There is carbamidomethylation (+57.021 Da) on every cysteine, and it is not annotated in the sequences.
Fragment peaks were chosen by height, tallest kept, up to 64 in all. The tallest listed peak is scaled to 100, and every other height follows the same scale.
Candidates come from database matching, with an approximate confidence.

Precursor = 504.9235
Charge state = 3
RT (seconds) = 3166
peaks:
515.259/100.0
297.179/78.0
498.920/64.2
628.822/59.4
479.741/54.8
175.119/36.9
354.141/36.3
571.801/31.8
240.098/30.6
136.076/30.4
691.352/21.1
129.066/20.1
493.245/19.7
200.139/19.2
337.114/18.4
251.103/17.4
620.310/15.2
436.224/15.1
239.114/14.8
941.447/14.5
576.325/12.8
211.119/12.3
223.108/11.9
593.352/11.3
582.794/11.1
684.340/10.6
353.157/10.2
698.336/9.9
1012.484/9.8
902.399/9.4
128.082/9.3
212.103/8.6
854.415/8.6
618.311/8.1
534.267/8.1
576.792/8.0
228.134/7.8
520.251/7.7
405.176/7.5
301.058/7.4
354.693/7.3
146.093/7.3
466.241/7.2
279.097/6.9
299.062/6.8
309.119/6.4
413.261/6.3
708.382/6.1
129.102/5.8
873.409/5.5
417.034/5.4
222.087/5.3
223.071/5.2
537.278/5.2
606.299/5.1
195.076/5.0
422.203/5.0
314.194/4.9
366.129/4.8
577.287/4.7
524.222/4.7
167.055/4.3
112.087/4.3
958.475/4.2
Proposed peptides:
* QQNLASYDYVRR (0.99)
Modified residues: none
Elemental formula: C65H101N21O21
Calculated monoisotopic mass: 1511.7481 Da
Organism: Mus musculus
Residues whose order the peaks leave open: Y9-R11
Annotation: y8^2 at 515.259, y4^2 at 297.179, prec-18^3 at 498.920, y10^2 at 628.822, y7^2 at 479.741, y1 at 175.119, b3-17 at 354.141, y9^2 at 571.801, b2-17 at 240.098, Y immonium at 136.076, y5-17 at 691.352, internal-NL-28 at 200.139, internal-SY at 251.103, y10-17^2 at 620.310, y6^2 at 436.224, b2-18 at 239.114, y7-17 at 941.447, y4-17 at 576.325, internal-SY-28 at 223.108, y4 at 593.352, y11-17^2 at 684.340, b3-18 at 353.157, y8-17 at 1012.484, b8-18 at 902.399, y6-17 at 854.415, internal-DYVR at 534.267, internal-NL at 228.134, y5^2 at 354.693, b4-18 at 466.241, internal-YD at 279.097, y3-17 at 413.261, y5 at 708.382, b5-18 at 537.278, y2-17 at 314.194, internal-SYD at 366.129, R-17 immonium at 112.087, y7 at 958.475

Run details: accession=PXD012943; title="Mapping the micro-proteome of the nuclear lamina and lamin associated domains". The specimen is from Mus musculus. The digestion used trypsin. Mass spectrometer LTQ Orbitrap, fragmentation HCD.